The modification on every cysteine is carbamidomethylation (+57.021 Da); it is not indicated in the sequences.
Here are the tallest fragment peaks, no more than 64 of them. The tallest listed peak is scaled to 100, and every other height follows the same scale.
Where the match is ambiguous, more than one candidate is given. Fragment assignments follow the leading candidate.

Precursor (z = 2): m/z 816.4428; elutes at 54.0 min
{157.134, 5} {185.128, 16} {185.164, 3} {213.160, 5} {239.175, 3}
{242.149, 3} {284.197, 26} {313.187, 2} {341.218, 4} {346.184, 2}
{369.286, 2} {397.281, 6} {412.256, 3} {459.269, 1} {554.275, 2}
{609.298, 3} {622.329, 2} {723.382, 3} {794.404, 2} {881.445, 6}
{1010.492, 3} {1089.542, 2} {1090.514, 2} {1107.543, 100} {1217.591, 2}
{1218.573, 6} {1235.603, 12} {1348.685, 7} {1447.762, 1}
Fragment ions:
m/z 157.134: a2
m/z 185.128: b2
m/z 185.164: IV-CO internal
m/z 213.160: IV internal
m/z 242.149: LQ internal
m/z 284.197: b3
m/z 341.218: VLQ internal
m/z 346.184: y3
m/z 369.286: a4
m/z 397.281: b4
m/z 459.269: y4
m/z 554.275: y10 2+
m/z 609.298: y11-H2O 2+
m/z 622.329: y5
m/z 723.382: y6
m/z 881.445: y8
m/z 1010.492: y9
m/z 1089.542: y10-H2O
m/z 1090.514: y10-NH3
m/z 1107.543: y10
m/z 1217.591: y11-H2O
m/z 1218.573: y11-NH3
m/z 1235.603: y11
m/z 1348.685: y12
m/z 1447.762: y13
Interpretation: AIVLQPESATYLGNR, 99%
Modifications: none
Formula: C72H118N20O23
Calculated monoisotopic mass: 1630.8679 Da
Mass error: +1.9 ppm
Backbone bonds with an ion: 10 of 14
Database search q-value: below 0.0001

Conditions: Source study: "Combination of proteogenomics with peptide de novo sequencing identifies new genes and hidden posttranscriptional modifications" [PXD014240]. The sample was taken from Sordaria macrospora. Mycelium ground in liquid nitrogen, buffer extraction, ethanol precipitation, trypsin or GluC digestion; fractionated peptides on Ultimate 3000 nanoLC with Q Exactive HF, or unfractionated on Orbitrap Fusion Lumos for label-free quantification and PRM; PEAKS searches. Experimental condition: strain: R19027 (wild type); genotype: wild type; genome: PRJNA391581; material: mycelium; time: 7 days; medium: BMM liquid medium; method: trypsin digestion, pH 8. The peptides result from digestion with trypsin.